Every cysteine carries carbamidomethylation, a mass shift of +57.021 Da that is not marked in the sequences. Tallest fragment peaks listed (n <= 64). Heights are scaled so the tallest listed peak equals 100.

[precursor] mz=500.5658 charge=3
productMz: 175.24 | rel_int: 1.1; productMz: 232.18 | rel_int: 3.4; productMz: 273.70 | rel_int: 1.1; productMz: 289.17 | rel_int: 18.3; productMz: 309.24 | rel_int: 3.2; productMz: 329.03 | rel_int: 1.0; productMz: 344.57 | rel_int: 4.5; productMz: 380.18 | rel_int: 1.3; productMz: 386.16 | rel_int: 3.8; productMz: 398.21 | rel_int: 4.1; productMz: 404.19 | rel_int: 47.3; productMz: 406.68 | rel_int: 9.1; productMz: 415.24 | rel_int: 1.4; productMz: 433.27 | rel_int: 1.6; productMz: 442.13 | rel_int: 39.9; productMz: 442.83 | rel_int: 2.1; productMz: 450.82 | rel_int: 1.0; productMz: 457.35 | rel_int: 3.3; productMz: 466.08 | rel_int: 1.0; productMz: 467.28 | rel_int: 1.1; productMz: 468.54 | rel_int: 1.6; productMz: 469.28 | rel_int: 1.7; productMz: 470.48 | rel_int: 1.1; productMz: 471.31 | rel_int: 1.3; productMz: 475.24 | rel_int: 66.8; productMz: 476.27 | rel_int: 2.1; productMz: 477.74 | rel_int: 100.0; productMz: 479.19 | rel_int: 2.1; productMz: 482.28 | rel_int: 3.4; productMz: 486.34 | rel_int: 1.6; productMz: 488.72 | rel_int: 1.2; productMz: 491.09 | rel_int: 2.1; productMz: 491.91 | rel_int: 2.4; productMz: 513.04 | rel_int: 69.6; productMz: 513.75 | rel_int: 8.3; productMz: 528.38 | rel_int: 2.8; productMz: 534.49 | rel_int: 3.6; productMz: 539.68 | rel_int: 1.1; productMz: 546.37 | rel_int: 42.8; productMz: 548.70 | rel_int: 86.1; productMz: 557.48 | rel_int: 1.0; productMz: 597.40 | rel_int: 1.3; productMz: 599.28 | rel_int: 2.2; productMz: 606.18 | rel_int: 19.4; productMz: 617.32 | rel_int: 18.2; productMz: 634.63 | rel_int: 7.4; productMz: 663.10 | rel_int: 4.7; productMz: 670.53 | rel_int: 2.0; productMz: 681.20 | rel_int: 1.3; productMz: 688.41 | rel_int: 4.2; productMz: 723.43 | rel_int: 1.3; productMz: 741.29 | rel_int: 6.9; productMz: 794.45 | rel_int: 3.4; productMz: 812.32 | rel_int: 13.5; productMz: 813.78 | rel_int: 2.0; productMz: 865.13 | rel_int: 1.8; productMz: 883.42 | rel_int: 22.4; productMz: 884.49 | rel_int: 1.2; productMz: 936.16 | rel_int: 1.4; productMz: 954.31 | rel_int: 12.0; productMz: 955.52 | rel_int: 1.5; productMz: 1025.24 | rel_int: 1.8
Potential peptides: {"GPGGESGGAAAAAAADGGR": "moderate", "GPGGDSGAAAAAAAADGGR": "very low"}
The evidence is split between these peptides.
Neutral mass: 1498.676 Da
Annotation, assuming the first: 232.18 [y2] | 289.17 [y3] | 404.19 [y4] | 475.24 [y5] | 546.37 [y6] | 617.32 [y7] | 309.24 [y7^2] | 688.41 [y8] | 398.21 [b5] | 741.29 [b10] | 812.32 [b11] | 883.42 [b12] | 442.13 [b12^2] | 954.31 [b13] | 477.74 [b13^2] | 513.04 [b14^2] | 548.70 [b15^2] | 606.18 [b16^2] | 386.16 [y4-H2O] | 794.45 [b11-H2O] | 406.68 [b11^2 or y10-H2O^2] | 476.27 [y5 isotope] | 884.49 [b12 isotope]

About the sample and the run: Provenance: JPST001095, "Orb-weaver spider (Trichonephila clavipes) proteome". Taxonomy: Trichonephila clavipes. Digestion protease: trypsin. Source instrument: LTQ Orbitrap. The fragment scans are low resolution (about ±0.5 m/z).